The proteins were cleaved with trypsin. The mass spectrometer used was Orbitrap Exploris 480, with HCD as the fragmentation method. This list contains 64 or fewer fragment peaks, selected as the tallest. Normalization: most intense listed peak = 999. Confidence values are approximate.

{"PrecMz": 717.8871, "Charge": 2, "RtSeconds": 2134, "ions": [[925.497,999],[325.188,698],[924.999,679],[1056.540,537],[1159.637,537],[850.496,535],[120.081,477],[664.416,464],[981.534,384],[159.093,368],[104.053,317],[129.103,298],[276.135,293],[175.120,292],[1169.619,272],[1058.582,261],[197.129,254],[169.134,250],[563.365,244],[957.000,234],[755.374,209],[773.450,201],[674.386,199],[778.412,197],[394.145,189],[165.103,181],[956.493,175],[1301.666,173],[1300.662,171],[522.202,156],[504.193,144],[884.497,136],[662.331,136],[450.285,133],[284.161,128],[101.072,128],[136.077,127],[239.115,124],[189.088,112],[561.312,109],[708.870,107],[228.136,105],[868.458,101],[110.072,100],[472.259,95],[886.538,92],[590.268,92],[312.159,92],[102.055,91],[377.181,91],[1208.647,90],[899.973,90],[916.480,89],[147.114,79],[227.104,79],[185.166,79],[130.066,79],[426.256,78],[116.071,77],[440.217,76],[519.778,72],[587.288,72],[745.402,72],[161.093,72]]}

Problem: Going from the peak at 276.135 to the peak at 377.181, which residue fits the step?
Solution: It works out to 101.046, which fits threonine (T) (residue mass 101.048).

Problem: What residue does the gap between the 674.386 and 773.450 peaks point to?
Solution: The spacing of 99.064 matches valine (V), whose residue mass is 99.068.

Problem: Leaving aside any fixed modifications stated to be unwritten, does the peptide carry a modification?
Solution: Modifications to report: none.

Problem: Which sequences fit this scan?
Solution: FQTGDIVIALSDR, near certain, 99%

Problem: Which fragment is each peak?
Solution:
  175.120 y1+
  674.386 y6+
  773.450 y7+
  886.538 y8+
  1159.637 y11+
  276.135 b2+
  377.181 b3+
  101.072 immonium Q
  120.081 immonium F

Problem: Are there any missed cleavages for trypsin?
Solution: No missed sites.

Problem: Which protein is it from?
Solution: 2-oxoglutarate ferredoxin oxidoreductase subunit gamma (SAMN02745219_02102, A0A1M6HU81, Desulfofundulus thermosubterraneus), residues 66 to 78.

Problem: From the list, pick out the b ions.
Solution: b2 and b3.